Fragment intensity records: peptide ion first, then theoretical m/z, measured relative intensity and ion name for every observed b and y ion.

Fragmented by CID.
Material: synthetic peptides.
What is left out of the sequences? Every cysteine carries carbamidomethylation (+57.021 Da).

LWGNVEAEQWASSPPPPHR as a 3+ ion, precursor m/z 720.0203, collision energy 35
929.945 (rel. 100) y17 2+, 700.389 (rel. 26) y6, 794.879 (rel. 18) y14 2+, 350.698 (rel. 14) y6 2+, 699.346 (rel. 10) b6
570.303 (rel. 9) b5, 1022.985 (rel. 9) y18 2+, 300.171 (rel. 8) b2, 901.434 (rel. 7) y16 2+, 603.336 (rel. 6) y5
844.413 (rel. 6) y15 2+, 874.453 (rel. 6) y8, 787.421 (rel. 5) y7, 992.471 (rel. 5) b18 2+, 730.357 (rel. 4) y13 2+
1027.484 (rel. 4) b9, 694.839 (rel. 4) y12 2+, 506.283 (rel. 3) y4, 437.730 (rel. 2) y8 2+, 394.214 (rel. 2) y7 2+
945.490 (rel. 2) y9, 1458.665 (rel. 2) b13, 471.235 (rel. 2) b4, 770.383 (rel. 1) b7, 899.426 (rel. 1) b8
409.231 (rel. 1) y3, 630.318 (rel. 1) y11 2+, 1459.708 (rel. 1) y13, 253.645 (rel. 1) y4 2+, 566.288 (rel. 1) y10 2+
1284.601 (rel. 1) b11, 302.172 (rel. 1) y5 2+, 473.249 (rel. 1) y9 2+, 1213.564 (rel. 1) b10, 357.192 (rel. 1) b3
1131.569 (rel. 1) y10, 1371.633 (rel. 1) b12, 312.178 (rel. 1) y2, 1259.628 (rel. 1) y11, 205.119 (rel. 1) y3 2+

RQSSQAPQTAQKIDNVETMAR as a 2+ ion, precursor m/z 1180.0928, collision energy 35
1539.787 (rel. 100) b14, 820.398 (rel. 99) y7, 478.244 (rel. 11) y4, 1701.859 (rel. 10) y15, 1881.941 (rel. 9) b17
658.327 (rel. 7) b6, 1102.042 (rel. 7) y20 2+, 935.425 (rel. 7) y8, 1093.037 (rel. 6) b20 2+, 1055.523 (rel. 6) b10
1311.676 (rel. 5) b12, 1424.760 (rel. 5) b13, 587.290 (rel. 4) b5, 1048.509 (rel. 4) y9, 883.438 (rel. 4) b8
1375.700 (rel. 4) y12, 984.486 (rel. 3) b9, 1772.896 (rel. 3) y16, 1653.830 (rel. 3) b15, 1304.663 (rel. 2) y11
607.287 (rel. 2) y5, 1183.581 (rel. 2) b11, 851.433 (rel. 2) y15 2+, 994.497 (rel. 1) y18 2+, 1476.748 (rel. 1) y13
706.355 (rel. 1) y6, 1057.518 (rel. 1) b19 2+, 1038.013 (rel. 1) y19 2+, 876.953 (rel. 1) b16 2+, 1987.987 (rel. 1) y18
886.952 (rel. 1) y16 2+, 770.397 (rel. 1) b14 2+, 1900.955 (rel. 1) y17, 827.419 (rel. 1) b15 2+, 755.379 (rel. 1) b7
459.231 (rel. 1) b4, 1604.806 (rel. 1) y14, 588.806 (rel. 1) y10 2+, 991.998 (rel. 1) b18 2+, 1752.899 (rel. 1) b16
377.197 (rel. 1) y3, 592.294 (rel. 1) b11 2+, 688.354 (rel. 1) y12 2+

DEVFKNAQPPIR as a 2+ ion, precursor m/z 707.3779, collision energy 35
482.309 (rel. 100) y4, 795.447 (rel. 82) y7, 649.864 (rel. 46) y11 2+, 681.404 (rel. 38) y6, 923.542 (rel. 29) y8
932.447 (rel. 25) b8, 535.809 (rel. 23) y9 2+, 610.367 (rel. 20) y5, 585.343 (rel. 20) y10 2+, 344.145 (rel. 20) b3
1070.611 (rel. 17) y9, 245.077 (rel. 17) b2, 462.275 (rel. 11) y8 2+, 1239.637 (rel. 10) b11, 733.352 (rel. 8) b6
491.214 (rel. 8) b4, 804.389 (rel. 8) b7, 619.309 (rel. 7) b5, 620.322 (rel. 6) b11 2+, 385.256 (rel. 6) y3
1126.553 (rel. 2) b10, 1169.679 (rel. 2) y10, 563.780 (rel. 2) b10 2+, 288.203 (rel. 2) y2, 515.254 (rel. 2) b9 2+
1029.500 (rel. 2) b9, 398.227 (rel. 1) y7 2+, 341.206 (rel. 1) y6 2+, 367.179 (rel. 1) b6 2+, 1298.722 (rel. 1) y11

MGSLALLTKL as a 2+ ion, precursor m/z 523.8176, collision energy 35
573.307 (rel. 100) b6, 915.533 (rel. 73) b9, 915.587 (rel. 73) y9, 458.270 (rel. 66) b9 2+, 458.297 (rel. 66) y9 2+
787.438 (rel. 43) b8, 686.391 (rel. 41) b7, 658.450 (rel. 33) y6, 474.329 (rel. 32) y4, 361.245 (rel. 31) y3
587.413 (rel. 31) y5, 460.222 (rel. 24) b5, 260.197 (rel. 20) y2, 858.566 (rel. 14) y8, 771.534 (rel. 9) y7
389.185 (rel. 7) b4, 276.101 (rel. 7) b3, 189.069 (rel. 4) b2, 386.271 (rel. 1) y7 2+, 294.210 (rel. 1) y5 2+

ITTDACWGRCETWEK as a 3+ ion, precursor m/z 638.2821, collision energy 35
849.854 (rel. 100) y13 2+, 900.377 (rel. 26) y14 2+, 905.382 (rel. 14) b8, 799.330 (rel. 11) y12 2+, 215.139 (rel. 5) b2
741.816 (rel. 4) y11 2+, 533.243 (rel. 3) y8 2+, 706.298 (rel. 3) y10 2+, 852.356 (rel. 2) y6, 883.867 (rel. 2) b14 2+
563.282 (rel. 1) y4, 611.261 (rel. 1) b10 2+, 531.245 (rel. 1) b9 2+, 819.345 (rel. 1) b13 2+, 675.782 (rel. 1) b11 2+
502.251 (rel. 1) b5, 504.732 (rel. 1) y7 2+, 276.155 (rel. 1) y2, 431.214 (rel. 1) b4, 462.235 (rel. 1) y3
662.281 (rel. 1) b6, 726.306 (rel. 1) b12 2+, 282.145 (rel. 1) y4 2+, 692.325 (rel. 1) y5, 316.187 (rel. 1) b3
1061.483 (rel. 1) b9, 1065.478 (rel. 1) y8, 1221.514 (rel. 1) b10, 1008.457 (rel. 1) y7, 1451.604 (rel. 1) b12

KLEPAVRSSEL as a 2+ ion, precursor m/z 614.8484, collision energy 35
858.468 (rel. 100) y8, 987.511 (rel. 37) y9, 1100.595 (rel. 26) y10, 549.301 (rel. 22) b10 2+, 371.229 (rel. 19) b3
591.310 (rel. 9) y5, 429.738 (rel. 5) y8 2+, 761.415 (rel. 4) y7, 242.186 (rel. 3) b2, 638.387 (rel. 2) b6
690.378 (rel. 2) y6, 539.319 (rel. 1) b5, 794.488 (rel. 1) b7, 397.748 (rel. 1) b7 2+, 468.282 (rel. 1) b4
484.780 (rel. 1) b9 2+, 550.801 (rel. 1) y10 2+, 494.259 (rel. 1) y9 2+, 441.264 (rel. 1) b8 2+, 881.520 (rel. 1) b8
435.209 (rel. 1) y4, 968.552 (rel. 1) b9, 348.177 (rel. 1) y3, 1097.595 (rel. 1) b10, 381.211 (rel. 1) y7 2+

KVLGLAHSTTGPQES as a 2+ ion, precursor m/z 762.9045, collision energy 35
710.383 (rel. 100) b14 2+, 645.862 (rel. 34) b13 2+, 719.321 (rel. 30) y7, 719.456 (rel. 30) b7, 1014.449 (rel. 20) y10
1008.584 (rel. 18) b10, 1065.605 (rel. 17) b11, 806.353 (rel. 17) y8, 806.488 (rel. 17) b8, 582.397 (rel. 16) b6
511.360 (rel. 16) b5, 943.412 (rel. 16) y9, 907.536 (rel. 13) b9, 517.225 (rel. 12) y5, 1184.554 (rel. 10) y12
618.273 (rel. 9) y6, 460.204 (rel. 8) y4, 1297.638 (rel. 8) y13, 698.857 (rel. 6) y14 2+, 1162.658 (rel. 4) b12
1396.707 (rel. 3) y14, 341.255 (rel. 3) b3, 1290.716 (rel. 3) b13, 649.323 (rel. 3) y13 2+, 564.270 (rel. 2) y11 2+
1127.533 (rel. 2) y11, 533.306 (rel. 1) b11 2+, 454.272 (rel. 1) b9 2+, 398.276 (rel. 1) b4, 228.171 (rel. 1) b2
592.781 (rel. 1) y12 2+, 507.728 (rel. 1) y10 2+

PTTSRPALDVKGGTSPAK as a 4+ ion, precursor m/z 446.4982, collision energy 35
422.748 (rel. 100) y9 2+, 470.248 (rel. 65) b9 2+, 528.962 (rel. 39) y16 3+, 617.325 (rel. 26) y7, 562.644 (rel. 19) y17 3+
519.783 (rel. 14) b10 2+, 414.235 (rel. 9) y13 3+, 315.203 (rel. 9) y3, 522.614 (rel. 8) b16 3+, 546.293 (rel. 7) b17 3+
199.108 (rel. 6) b2, 427.570 (rel. 6) b13 3+, 373.214 (rel. 6) y8 2+, 560.304 (rel. 6) y6, 742.415 (rel. 5) y15 2+
745.420 (rel. 4) y8, 620.848 (rel. 4) y13 2+, 402.235 (rel. 4) y4, 583.830 (rel. 4) b11 2+, 300.155 (rel. 4) b3
495.279 (rel. 3) y15 3+, 389.556 (rel. 3) b11 3+, 543.289 (rel. 3) b5, 412.735 (rel. 3) b8 2+, 480.261 (rel. 3) y10 2+
147.113 (rel. 3) y1, 461.253 (rel. 3) b14 3+, 612.341 (rel. 2) b12 2+, 408.563 (rel. 2) b12 3+, 466.268 (rel. 2) y14 3+
640.341 (rel. 2) b6, 503.282 (rel. 2) y5, 272.148 (rel. 2) b5 2+, 843.463 (rel. 2) y17 2+, 387.187 (rel. 2) b4
734.891 (rel. 2) b15 2+, 572.322 (rel. 2) y12 2+, 356.193 (rel. 2) b7 2+, 490.263 (rel. 1) b15 3+, 358.205 (rel. 1) y11 3+
844.489 (rel. 1) y9, 252.145 (rel. 1) y5 2+, 939.489 (rel. 1) b9, 282.168 (rel. 1) y9 3+, 309.166 (rel. 1) y7 2+
691.375 (rel. 1) b14 2+, 249.145 (rel. 1) y8 3+, 158.105 (rel. 1) y3 2+, 218.150 (rel. 1) y2, 824.462 (rel. 1) b8
711.378 (rel. 1) b7, 1038.558 (rel. 1) b10, 792.939 (rel. 1) y16 2+, 818.936 (rel. 1) b17 2+